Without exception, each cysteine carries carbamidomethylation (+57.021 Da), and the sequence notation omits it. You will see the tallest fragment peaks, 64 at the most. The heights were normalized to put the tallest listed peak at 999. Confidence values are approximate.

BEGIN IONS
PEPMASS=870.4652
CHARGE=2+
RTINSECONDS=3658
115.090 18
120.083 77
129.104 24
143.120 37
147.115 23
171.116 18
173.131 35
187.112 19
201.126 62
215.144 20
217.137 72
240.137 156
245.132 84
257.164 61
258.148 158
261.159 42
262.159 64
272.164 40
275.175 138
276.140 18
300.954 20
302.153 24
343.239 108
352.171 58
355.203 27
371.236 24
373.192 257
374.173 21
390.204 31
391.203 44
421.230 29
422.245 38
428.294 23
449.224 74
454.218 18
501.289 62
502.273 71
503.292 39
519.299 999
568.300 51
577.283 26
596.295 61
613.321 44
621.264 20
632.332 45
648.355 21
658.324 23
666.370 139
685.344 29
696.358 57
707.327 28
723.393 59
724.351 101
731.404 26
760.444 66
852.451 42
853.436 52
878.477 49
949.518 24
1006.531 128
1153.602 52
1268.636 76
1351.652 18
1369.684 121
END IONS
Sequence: VTGITN[+0.9840]FGAFVELEGGK
Estimated confidence: highly likely, 90%
Other contenders: none in contention
Mass error: +21.9 ppm
Explained intensity: 32%
Cleavages seen: 14 of 16
Protein match: Putative RNA degradation protein (BTBSAS_60010, A0A1D2JZ21)
Location: 13-29
Assigned peaks:
147.115,y1
261.159,y3
390.204,y4
503.292,y5
632.332,y6
731.404,y7
878.477,y8
949.518,y9
1006.531,y10
1153.602,y11
1268.636,y12
1369.684,y13
685.344,y13 2+
201.126,b2
258.148,b3
371.236,b4
129.104,y1-H2O
187.112,y2-NH3
568.300,y11-H2O 2+
240.137,b3-H2O
173.131,a2
343.239,a4
272.164,internal-TGI
276.140,internal-FGA
120.083,imm(F)

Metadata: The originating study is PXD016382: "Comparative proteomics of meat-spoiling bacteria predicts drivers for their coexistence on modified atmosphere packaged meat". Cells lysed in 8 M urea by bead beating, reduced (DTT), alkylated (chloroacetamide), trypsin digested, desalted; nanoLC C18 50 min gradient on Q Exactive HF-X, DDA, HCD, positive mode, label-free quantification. Conditions of this sample: material: bacterial cells; medium: meat simulation medium; time: exponential growth phase. enzyme=trypsin. Spectra were recorded on Q Exactive HF-X using HCD fragmentation.